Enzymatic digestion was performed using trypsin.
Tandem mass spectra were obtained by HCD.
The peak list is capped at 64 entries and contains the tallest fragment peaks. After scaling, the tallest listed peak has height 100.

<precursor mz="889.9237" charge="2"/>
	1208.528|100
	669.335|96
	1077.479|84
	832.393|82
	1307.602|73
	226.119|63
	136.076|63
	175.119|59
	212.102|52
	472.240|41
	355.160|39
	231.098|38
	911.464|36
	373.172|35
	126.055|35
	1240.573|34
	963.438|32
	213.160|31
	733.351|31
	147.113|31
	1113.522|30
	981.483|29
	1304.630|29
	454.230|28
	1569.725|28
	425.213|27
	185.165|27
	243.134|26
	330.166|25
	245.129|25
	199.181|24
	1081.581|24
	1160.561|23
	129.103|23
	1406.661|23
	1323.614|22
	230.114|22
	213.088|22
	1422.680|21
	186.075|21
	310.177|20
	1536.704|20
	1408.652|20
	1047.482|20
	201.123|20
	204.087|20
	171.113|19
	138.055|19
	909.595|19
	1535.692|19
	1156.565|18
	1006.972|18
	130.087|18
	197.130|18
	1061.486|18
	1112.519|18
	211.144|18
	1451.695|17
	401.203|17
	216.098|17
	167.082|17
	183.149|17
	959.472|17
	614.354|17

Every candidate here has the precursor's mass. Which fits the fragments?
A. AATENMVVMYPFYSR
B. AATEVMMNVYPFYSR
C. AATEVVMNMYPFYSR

The answer is C.

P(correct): 0.90
Fragment annotation: 175.12 (y1), 425.21 (y3), 669.34 (y5), 832.39 (y6), 963.44 (y7), 1077.48 (y8), 1208.53 (y9), 1307.60 (y10), 1406.66 (y11), 1535.69 (y12), 373.17 (b4), 472.24 (b5), 245.13 (y2-NH3), 226.12 (b3-H2O), 355.16 (b4-H2O), 454.23 (b5-H2O), 213.09 (int TE-H2O), 231.10 (int TE), 330.17 (int TEV), 401.20 (int ATEV), 136.08 (imm Y), 1536.70 (y12+i)